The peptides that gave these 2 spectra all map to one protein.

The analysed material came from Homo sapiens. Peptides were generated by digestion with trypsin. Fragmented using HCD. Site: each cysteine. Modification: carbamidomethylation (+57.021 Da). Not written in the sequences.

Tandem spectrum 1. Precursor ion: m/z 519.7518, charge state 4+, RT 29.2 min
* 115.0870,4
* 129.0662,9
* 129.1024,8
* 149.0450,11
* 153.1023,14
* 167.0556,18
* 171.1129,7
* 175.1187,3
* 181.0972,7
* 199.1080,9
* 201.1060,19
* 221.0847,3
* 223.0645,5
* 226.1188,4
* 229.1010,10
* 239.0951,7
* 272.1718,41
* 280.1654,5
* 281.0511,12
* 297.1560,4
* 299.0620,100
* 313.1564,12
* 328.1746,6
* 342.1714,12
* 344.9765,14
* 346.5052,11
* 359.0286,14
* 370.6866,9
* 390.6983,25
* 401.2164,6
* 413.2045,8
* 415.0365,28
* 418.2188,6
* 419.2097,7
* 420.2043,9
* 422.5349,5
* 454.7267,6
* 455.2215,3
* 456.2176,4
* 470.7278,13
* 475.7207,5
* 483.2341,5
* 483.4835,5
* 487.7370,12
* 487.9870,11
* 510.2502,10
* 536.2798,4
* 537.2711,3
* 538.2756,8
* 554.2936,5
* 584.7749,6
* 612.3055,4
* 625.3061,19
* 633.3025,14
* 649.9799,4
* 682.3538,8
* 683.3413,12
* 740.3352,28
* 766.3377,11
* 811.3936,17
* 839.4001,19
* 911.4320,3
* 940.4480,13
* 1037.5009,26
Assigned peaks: y_1 +R (175.1187), y_2 +P (272.1718), y_3 +E (401.2164), y_4 +H (538.2756), y_5 +S (625.3061), y_5^2 (313.1564), y_6 +D (740.3352), y_7 +V (839.4001), y_7^2 (420.2043), y_8 +T (940.4480), y_8^2 (470.7278), y_9 +P (1037.5009), y_9^3 (346.5052), y_10^2 +M (584.7749), y_11^2 +P (633.3025), y_11^3 (422.5349), y_17^3 (649.9799), y_17^4 (487.7370), b_2 +AG (129.0662), b_3 +P (226.1188), b_4 +A (297.1560), b_6 +KE (554.2936), b_7 +Q (682.3538), b_8 +E (811.3936), b_9^2 +P (454.7267), y_9-H2O^2 (510.2502), b_6-H2O (536.2798), b_6-NH3 (537.2711), int. PT-CO (171.1129), int. PT-H2O (181.0972), int. PT (199.1080), int. PM-CO (201.1060), int. PM (229.1010), int. PTVD (413.2045), int. PAKEQE (683.3413), y_17^4 13C (487.9870)
Hits:
1. AGPAKEQEPMPTVDSHEPR (very high, 99%)

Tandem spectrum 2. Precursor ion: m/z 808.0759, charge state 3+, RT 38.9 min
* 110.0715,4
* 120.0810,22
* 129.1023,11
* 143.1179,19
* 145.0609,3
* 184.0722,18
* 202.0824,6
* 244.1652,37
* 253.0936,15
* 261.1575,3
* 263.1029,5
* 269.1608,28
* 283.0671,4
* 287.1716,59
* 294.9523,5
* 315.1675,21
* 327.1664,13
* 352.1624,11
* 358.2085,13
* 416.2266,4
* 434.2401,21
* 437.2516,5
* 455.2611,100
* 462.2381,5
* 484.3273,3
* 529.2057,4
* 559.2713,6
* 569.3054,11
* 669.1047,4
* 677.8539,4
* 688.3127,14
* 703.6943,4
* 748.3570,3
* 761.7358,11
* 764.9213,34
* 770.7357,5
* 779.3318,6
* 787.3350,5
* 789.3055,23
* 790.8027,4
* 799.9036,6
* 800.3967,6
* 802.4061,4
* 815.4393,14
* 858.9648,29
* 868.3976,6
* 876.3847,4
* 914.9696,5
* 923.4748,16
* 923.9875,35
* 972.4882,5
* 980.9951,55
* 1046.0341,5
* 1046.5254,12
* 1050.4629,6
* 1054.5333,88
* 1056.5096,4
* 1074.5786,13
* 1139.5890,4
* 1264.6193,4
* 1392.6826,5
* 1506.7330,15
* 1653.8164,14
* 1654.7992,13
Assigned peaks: y_3 +GGK (261.1575), y_4 +P (358.2085), y_5 +P (455.2611), y_6 +N (569.3054), y_14^2 (764.9213), y_15^2 +T (815.4393), y_16^2 +S (858.9648), y_17^2 +E (923.4748), y_18^2 +D (980.9951), y_19^2 +F (1054.5333), y_21^2 +GI (1139.5890), b_2 +GS (145.0609), b_3 +G (202.0824), b_4 +I (315.1675), b_5 +F (462.2381), y_1-H2O (129.1023), y_17-NH3^2 (914.9696), y_18-NH3^2 (972.4882), y_19-NH3^2 (1046.0341), b_3-H2O (184.0722), b_9-H2O (876.3847), a_4 (287.1716), a_5 (434.2401), p-NH3^3 (802.4061), int. FD (263.1029), imm. H (110.0715), imm. F (120.0810)
Hits:
1. GSGIFDESTPVQTRQHLNPPGGK (very high, 99%)

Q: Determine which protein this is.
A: Jupiter microtubule associated homolog 2 (JPT2, Q9H910).

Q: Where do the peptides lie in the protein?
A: GSGIFDESTPVQTRQHLNPPGGK (68-90), AGPAKEQEPMPTVDSHEPR (148-166).

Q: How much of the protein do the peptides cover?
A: In residues: 42 of 190, or 22%.